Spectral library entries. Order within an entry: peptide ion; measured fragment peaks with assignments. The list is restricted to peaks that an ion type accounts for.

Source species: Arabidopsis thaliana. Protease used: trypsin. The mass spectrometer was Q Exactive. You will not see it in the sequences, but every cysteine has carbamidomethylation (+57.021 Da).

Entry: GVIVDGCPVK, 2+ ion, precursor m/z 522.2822
84.081|184 Imm-K-NH3
86.097|999 Imm-L/I
129.102|525 a2
130.086|65 y1-NH3
147.112|111 y1
157.097|163 b2
169.133|36 internal PV-CO
185.165|176 internal VI-CO
197.128|36 internal PV
213.160|50 internal VI
228.170|25 y2-H2O
246.180|18 y2
270.180|127 b3
325.222|27 y3-H2O
333.084|23 internal DGC
343.234|191 y3
560.285|175 y5
675.312|348 y6
756.368|22 y7-H2O
774.381|336 y7
887.461|111 y8
Confidence: high, 99%

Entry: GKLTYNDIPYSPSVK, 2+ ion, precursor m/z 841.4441
129.102|385 y1-H2O
130.086|73 y1-NH3
136.076|60 Imm-Y
147.112|99 y1
185.093|57 internal SP
186.124|352 b2
281.197|230 b3-H2O
299.208|170 b3
333.216|66 y3
348.155|93 internal PYS
382.245|42 b4-H2O
393.140|50 internal YND
400.256|121 b4
430.266|419 y4
517.300|189 y5
759.399|87 y7-H2O
777.415|999 y7
792.398|115 b7
832.445|100 p-H2O++
832.932|75 p-NH3++
887.464|73 b8-H2O
888.442|62 b8-NH3
890.499|237 y8
905.479|156 b8
1005.524|138 y9
1119.569|285 y10
1282.634|238 y11
1383.681|248 y12
1496.757|109 y13
Confidence: high, 99%